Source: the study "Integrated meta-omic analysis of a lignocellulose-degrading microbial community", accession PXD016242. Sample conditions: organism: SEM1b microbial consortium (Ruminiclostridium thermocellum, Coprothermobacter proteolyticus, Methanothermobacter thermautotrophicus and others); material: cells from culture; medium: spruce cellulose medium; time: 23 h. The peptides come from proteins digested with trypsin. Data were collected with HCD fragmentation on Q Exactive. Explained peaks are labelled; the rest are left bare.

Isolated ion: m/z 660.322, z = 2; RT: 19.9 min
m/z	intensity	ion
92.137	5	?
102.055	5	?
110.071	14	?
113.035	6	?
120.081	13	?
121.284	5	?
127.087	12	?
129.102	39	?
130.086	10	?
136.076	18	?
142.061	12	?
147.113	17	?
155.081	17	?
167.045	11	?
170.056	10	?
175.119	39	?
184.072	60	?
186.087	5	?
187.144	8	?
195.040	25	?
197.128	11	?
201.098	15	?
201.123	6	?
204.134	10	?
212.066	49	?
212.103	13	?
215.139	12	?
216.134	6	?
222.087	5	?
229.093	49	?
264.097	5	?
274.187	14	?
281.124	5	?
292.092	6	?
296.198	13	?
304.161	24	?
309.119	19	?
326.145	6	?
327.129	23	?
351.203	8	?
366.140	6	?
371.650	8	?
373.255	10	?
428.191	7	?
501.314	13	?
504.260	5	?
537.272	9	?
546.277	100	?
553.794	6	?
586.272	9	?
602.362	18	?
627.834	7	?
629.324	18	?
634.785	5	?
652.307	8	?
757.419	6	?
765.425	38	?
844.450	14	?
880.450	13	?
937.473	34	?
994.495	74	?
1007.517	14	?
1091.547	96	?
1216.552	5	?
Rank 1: unassigned
Precursor neutral mass: 1318.629 Da